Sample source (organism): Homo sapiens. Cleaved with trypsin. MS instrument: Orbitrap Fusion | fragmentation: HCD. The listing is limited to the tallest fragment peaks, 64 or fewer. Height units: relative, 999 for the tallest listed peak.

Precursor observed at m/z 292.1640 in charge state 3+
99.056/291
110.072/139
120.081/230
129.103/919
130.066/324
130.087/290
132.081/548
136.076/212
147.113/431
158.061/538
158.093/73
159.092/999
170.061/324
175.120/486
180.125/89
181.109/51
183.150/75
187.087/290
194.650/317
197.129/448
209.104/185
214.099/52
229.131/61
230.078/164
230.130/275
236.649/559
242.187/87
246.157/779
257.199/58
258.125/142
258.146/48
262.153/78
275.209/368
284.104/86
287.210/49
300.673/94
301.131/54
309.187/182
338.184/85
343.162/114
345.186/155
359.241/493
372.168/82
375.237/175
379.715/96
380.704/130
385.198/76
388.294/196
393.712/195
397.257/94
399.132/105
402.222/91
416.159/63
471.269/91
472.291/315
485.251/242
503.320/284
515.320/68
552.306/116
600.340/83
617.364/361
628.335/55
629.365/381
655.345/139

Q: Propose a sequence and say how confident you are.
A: AWNDIKK (confidence 99%)

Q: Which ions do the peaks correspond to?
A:
mz,ion
129.103,y1-H2O
130.087,y1-NH3
147.113,y1
159.092,W immonium
194.650,y3²⁺
230.130,a2
257.199,y2-H2O
258.125,b2
275.209,y2
300.673,y5-NH3²⁺
309.187,y5²⁺
343.162,int(NDI)
372.168,b3
388.294,y3
393.712,y6-NH3²⁺
402.222,y6²⁺
416.159,int(WND)
503.320,y4
600.340,y5-NH3
617.364,y5